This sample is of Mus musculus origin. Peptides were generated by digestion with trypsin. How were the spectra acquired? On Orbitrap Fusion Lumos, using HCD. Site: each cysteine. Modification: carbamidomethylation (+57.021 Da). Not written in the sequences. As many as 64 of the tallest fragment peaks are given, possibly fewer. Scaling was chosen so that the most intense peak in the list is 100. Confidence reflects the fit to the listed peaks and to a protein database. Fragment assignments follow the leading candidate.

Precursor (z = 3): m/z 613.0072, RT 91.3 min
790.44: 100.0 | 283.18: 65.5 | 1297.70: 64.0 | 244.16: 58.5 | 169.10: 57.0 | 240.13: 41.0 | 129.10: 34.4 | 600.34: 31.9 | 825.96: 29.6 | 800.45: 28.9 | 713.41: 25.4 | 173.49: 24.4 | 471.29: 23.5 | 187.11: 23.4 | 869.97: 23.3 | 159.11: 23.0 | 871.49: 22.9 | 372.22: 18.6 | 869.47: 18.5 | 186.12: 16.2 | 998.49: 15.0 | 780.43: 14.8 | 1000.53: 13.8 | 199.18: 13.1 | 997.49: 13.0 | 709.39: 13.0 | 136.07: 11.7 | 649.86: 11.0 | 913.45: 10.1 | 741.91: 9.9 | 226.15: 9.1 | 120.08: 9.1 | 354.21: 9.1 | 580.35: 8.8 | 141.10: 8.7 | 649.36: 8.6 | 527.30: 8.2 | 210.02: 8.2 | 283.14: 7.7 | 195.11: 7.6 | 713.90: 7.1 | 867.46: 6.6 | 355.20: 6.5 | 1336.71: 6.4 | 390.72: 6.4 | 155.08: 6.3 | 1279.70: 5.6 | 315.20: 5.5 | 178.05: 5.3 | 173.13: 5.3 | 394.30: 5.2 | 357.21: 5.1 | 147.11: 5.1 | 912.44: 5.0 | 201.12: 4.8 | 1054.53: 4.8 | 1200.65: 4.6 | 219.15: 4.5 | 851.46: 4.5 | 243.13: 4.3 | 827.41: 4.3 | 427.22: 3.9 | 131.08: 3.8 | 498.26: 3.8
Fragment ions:
* 147.11 = y1
* 244.16 = y2
* 315.20 = y3
* 372.22 = y4
* 471.29 = y5
* 600.34 = y6
* 713.41 = y7
* 357.21 = y7++
* 800.45 = y8
* 871.49 = y9
* 1000.53 = y10
* 1200.65 = y12
* 1297.70 = y13
* 649.36 = y13++
* 741.91 = y15++
* 790.44 = y16++
* 527.30 = y16+++
* 825.96 = y17++
* 869.47 = y18++
* 187.11 = b2
* 355.20 = b4
* 129.10 = y1-H2O
* 226.15 = y2-H2O
* 354.21 = y4-H2O
* 1279.70 = y13-H2O
* 169.10 = b2-H2O
* 240.13 = b3-H2O
* 159.11 = a2
* 155.08 = int(PG)
* 173.13 = int(SL-CO)
* 186.12 = int(GK)
* 201.12 = int(SL)
* 243.13 = int(LE)
* 283.18 = int(PGK)
* 427.22 = int(PSLE)
* 498.26 = int(PSLEA)
* 580.35 = int(PGKPSL)
* 649.86 = y13++ M+1
* 869.97 = y18++ M+1
Ranked matches:
- VSAPGKPSLEASLEVGAPK, 99%
PTMs: none | Chemical formula: C81H137N21O27 | Precursor error: +0.3 ppm | Share of listed intensity explained: 79% | Protein: AHNAK nucleoprotein 2 (Ahnak2, A0A7N9VR94) | Taxon: Mus musculus | Measured neutral mass: 1836.000 Da | Termini: one end was not made by the enzyme